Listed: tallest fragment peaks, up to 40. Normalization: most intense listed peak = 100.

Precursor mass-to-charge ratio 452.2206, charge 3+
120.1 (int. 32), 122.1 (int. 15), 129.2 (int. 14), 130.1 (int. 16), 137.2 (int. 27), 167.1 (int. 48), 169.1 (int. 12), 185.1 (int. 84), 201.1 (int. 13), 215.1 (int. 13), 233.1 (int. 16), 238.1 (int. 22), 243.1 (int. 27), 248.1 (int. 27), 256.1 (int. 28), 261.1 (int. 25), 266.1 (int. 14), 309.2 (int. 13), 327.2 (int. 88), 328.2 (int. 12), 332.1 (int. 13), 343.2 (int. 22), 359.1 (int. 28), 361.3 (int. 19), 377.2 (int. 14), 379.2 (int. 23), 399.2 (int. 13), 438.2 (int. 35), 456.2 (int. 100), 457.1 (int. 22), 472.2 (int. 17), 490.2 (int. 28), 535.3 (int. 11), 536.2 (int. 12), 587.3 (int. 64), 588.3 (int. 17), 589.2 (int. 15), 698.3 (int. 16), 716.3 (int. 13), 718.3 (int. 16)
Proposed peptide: EK[+8.0142]LEMEMEAAR[+10.0083] (confident)
Chemical formula: C42[13C]12H93N9[15N]6O20S2 | Precursor error: +0.9 ppm | Cleavages seen: 8 of 10 | Protein: Non-POU domain-containing octamer-binding protein (NONO, Q15233) | Location: 294-304 | Organism: Homo sapiens | Precursor neutral mass: 1353.640 Da | Residues the ladder does not order: E1-K2, E4-M5
Peaks accounted for: y1+ at 185.1; y2+ at 256.1; y3+ at 327.2; y4+ at 456.2; y5+ at 587.3; y6+ at 716.3; y6++ at 359.1; b2+ at 266.1; b3+ at 379.2; y1-H2O+ at 167.1; y3-H2O+ at 309.2; y4-H2O+ at 438.2; y6-H2O+ at 698.3; b2-H2O+ at 248.1; b3-H2O+ at 361.3; a2+ or y2-H2O+ at 238.1; y4+ iso1 at 457.1; y5+ iso1 at 588.3

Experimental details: The sample is from Homo sapiens. For these measurements the instrument was Orbitrap Fusion. Low-resolution MS/MS; allow 0.5 m/z on fragment masses.